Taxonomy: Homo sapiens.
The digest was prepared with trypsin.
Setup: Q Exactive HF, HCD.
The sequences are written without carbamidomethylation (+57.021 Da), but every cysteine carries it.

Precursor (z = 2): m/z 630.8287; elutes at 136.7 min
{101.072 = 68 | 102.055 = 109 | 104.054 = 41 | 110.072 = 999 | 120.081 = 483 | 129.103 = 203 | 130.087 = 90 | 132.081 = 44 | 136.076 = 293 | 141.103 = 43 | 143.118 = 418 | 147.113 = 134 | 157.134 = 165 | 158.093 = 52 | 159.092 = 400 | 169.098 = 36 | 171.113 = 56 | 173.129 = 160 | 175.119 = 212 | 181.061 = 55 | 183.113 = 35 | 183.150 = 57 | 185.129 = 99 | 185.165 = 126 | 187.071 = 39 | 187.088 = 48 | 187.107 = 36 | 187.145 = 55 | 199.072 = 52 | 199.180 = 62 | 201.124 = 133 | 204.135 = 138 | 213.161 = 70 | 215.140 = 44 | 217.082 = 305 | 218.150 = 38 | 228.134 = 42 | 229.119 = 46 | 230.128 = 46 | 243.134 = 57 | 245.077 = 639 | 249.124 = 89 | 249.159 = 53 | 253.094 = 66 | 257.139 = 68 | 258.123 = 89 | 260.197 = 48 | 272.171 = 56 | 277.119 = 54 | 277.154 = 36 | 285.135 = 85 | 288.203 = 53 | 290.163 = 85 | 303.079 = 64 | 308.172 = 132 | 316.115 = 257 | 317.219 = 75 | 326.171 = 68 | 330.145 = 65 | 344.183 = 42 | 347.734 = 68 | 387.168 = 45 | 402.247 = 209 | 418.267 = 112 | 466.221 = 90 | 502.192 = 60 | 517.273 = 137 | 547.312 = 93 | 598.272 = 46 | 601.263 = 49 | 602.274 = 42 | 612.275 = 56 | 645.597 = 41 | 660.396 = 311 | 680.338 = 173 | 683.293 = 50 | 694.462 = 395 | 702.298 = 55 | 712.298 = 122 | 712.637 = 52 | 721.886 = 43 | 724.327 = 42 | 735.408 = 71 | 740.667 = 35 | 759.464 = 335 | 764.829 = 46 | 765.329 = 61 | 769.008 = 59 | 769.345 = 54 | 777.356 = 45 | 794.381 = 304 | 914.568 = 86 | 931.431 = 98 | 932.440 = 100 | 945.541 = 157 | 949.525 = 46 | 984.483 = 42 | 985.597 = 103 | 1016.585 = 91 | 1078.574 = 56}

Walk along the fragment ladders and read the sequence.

The neutral mass is 1259.643 Da for the 2+ precursor at m/z 630.8287.

Starting from water plus a proton (19.018), the y series reads from the C-terminus:
y1 147.113: +128.095 = K
y2 204.135: +57.022 = G
y3 317.219: +113.084 = L/I
y4 418.267: +101.048 = T
y5 547.312: +129.045 = E
y6 660.396: +113.084 = L/I
y7 759.464: +99.068 = V
y8 945.541: +186.077 = W
y9 1016.585: +71.044 = A
From: last y ion; to: whole peptide (MH+); difference: 244.07 = a gap that could be D + E

Beginning at a proton (1.007), read the b ions from the N-terminus:
b2 245.077: +244.070 = a gap that could be D + E, or M(+15.99) + P
b3 316.115: +71.038 = A
b4 502.192: +186.077 = W
b5 601.263: +99.071 = V

Reading, N- to C-terminus: <gap 244.070>AWVLETLGK (unresolved stretches are given as masses). Read L as L or I.

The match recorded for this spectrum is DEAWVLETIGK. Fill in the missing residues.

244.070 Da is DE, whose residues add up to 244.070.
Whole peptide: calculated 1259.640 Da, measured 1259.643.

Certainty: 99%
Annotated peaks:
| m/z | ion |
|---|---|
| 102.06 | imm E |
| 129.10 | y1-H2O |
| 130.09 | y1-NH3 |
| 147.11 | y1 |
| 159.09 | imm W |
| 187.11 | y2-NH3 |
| 204.14 | y2 |
| 217.08 | a2 |
| 245.08 | b2 |
| 316.12 | b3 |
| 317.22 | y3 |
| 326.17 | internal LET-H2O |
| 344.18 | internal LET |
| 387.17 | internal EAW |
| 418.27 | y4 |
| 502.19 | b4 |
| 547.31 | y5 |
| 601.26 | b5 |
| 660.40 | y6 |
| 759.46 | y7 |
| 945.54 | y8 |
| 1016.59 | y9 |